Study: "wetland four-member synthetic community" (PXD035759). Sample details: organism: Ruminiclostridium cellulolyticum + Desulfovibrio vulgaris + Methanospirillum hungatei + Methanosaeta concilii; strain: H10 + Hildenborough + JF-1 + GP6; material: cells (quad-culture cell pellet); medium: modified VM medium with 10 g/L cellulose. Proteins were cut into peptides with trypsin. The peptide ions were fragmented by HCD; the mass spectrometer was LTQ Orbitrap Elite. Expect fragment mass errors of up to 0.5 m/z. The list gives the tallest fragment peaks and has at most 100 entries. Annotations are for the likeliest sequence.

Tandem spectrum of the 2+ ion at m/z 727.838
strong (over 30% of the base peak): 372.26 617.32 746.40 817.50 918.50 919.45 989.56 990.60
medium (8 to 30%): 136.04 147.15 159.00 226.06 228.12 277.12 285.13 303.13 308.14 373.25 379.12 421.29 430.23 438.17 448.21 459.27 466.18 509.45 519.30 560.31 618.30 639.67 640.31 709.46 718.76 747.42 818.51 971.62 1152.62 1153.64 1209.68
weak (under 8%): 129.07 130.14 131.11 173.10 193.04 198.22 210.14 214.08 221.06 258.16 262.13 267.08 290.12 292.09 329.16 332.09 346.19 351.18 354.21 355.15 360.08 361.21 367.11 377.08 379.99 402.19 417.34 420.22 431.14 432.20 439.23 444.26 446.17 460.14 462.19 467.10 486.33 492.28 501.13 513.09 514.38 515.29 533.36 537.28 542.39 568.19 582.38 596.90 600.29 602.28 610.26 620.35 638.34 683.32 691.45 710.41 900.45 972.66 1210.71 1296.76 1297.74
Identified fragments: y1 +K (147.15), y3 +PQ (372.26), y4 +S (459.27), y5 +T (560.31), y6 +G (617.32), y7 +E (746.40), y8 +A (817.50), y9 +T (918.50), y10 +A (989.56), y11 +Y (1152.62), y12 +G (1209.68), y13 +S (1296.76), b2 +AS (159.00), b4 +SG (303.13), b5 +Y (466.18), b6 +A (537.28), b7 +T (638.34), b8 +A (709.46), y2-17 (258.16), y3-18 (354.21), y5-18 (542.39), y6-17 (600.29), y9-18 (900.45), b3-18 (228.12), b4-18 (285.13), b5-18 (448.21), b6-18 (519.30), b7-18 (620.35), a2 (131.11), a5 (438.17), prec-18^2 (718.76), imm Y (136.04), y3 isotope (373.25), y4 isotope (460.14), b5 isotope (467.10), y6 isotope (618.30), b8 isotope (710.41), y7 isotope (747.42), y8 isotope (818.51), y9 isotope (919.45), y10 isotope (990.60), y11 isotope (1153.64), y12 isotope (1210.71), y13 isotope (1297.74)
Leading candidate: ASSGYATAEGTSPQK [0.99]
Theoretical neutral mass: 1453.6685 Da
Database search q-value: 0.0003
Measured neutral mass: 1453.661 Da